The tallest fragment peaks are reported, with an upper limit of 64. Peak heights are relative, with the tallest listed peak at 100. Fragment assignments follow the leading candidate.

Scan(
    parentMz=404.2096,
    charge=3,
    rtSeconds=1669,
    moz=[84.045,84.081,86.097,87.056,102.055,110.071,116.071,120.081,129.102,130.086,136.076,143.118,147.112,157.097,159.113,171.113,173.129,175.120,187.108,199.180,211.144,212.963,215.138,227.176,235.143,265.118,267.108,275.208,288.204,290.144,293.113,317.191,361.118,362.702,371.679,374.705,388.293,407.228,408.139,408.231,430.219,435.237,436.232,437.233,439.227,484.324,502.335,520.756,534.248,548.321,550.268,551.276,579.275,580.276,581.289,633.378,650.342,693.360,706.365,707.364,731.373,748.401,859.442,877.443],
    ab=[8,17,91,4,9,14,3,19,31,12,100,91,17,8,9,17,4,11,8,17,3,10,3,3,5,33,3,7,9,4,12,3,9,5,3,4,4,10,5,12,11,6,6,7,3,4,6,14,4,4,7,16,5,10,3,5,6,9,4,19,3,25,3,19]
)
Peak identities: {"147.112": "y1 +K", "275.208": "y2 +K", "388.293": "y3 +L", "502.335": "y4 +N", "633.378": "y5 +M", "317.191": "y5^2", "748.401": "y6 +D", "374.705": "y6^2", "877.443": "y7 +E", "439.227": "y7^2", "520.756": "y8^2 +Y", "171.113": "b2 +AV", "129.102": "y1-H2O", "130.086": "y1-NH3", "484.324": "y4-H2O", "731.373": "y6-NH3", "859.442": "y7-H2O", "430.219": "y7-H2O^2", "143.118": "a2", "265.118": "internal-YE-CO", "293.113": "internal-YE", "361.118": "internal-DMN", "408.139": "internal-YED", "84.045": "imm. E-H2O", "84.081": "imm. K-NH3", "86.097": "imm. L/I", "87.056": "imm. N", "102.055": "imm. E", "136.076": "imm. Y"}
Candidate peptides:
* AVYEDMNLKK [confident, 99%]
Precursor error: +0.5 ppm
Explained intensity: 68%
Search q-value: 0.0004
Protein: Peroxisomal bifunctional enzyme (EHHADH, A0AAA9SND8)
Species: Bos taurus
Neutral mass: 1209.607 Da
Specificity: one end was not made by the enzyme

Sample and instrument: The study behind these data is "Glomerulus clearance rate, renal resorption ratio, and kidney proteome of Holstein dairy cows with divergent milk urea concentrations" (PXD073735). Organism of origin: Bos taurus. Sample details: strain: German Holstein; material: kidney cortex and medulla; medium: total mixed ration, 15% crude protein. enzyme=trypsin. Spectrometer: Q Exactive HF.